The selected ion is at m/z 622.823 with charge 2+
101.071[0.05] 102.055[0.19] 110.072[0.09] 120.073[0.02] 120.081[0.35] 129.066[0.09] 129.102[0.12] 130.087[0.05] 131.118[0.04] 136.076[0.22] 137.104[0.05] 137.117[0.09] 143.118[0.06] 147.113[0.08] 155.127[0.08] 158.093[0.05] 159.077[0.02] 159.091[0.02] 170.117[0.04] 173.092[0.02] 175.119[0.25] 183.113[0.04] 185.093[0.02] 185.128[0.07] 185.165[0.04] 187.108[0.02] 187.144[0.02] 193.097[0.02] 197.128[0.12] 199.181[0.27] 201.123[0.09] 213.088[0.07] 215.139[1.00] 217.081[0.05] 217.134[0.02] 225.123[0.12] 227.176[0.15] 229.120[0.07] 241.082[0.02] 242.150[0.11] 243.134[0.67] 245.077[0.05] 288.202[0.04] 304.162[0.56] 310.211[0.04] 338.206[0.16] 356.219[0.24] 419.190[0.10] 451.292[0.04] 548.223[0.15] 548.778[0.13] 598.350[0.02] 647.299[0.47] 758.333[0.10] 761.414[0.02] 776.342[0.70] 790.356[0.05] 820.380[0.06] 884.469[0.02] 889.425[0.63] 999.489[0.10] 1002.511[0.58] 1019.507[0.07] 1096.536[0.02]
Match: EILLQ(deam)VEDER
Reliability: almost certain, 99%
Modified residues: deamidation on Q5; Theoretical neutral mass: 1243.6296 Da; Cleavages seen: 7 of 9; Source protein: Myosin-11 (MYH11, P35749); Protein positions: 1853-1862; Observed mass: 1243.631 Da; Order not shown by the fragments: E1-I2, V6-E7
Explained peaks: 175.119 is y1; 304.162 is y2; 419.190 is y3; 647.299 is y5; 776.342 is y6; 889.425 is y7; 1002.511 is y8; 243.134 is b2; 356.219 is b3; 598.350 is b5; 158.093 is y1-NH3; 758.333 is y6-H2O; 225.123 is b2-H2O; 338.206 is b3-H2O; 451.292 is b4-H2O; 102.055 is a1; 215.139 is a2; 199.181 is internal IL-CO; 201.123 is internal Q(deam)V-CO; 217.081 is internal ED-CO; 227.176 is internal IL; 229.120 is internal Q(deam)V; 245.077 is internal ED

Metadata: The biological source of the sample is Homo sapiens. Sample conditions: material: formalin-fixed paraffin-embedded tumor tissue; clinical group: diffuse large B-cell lymphoma; mixed: patient tumor and super-SILAC cell line standard; extract: tryptic peptides, strong anion exchange fractionation. The peptides come from proteins digested with trypsin. Peptide fragmentation: HCD.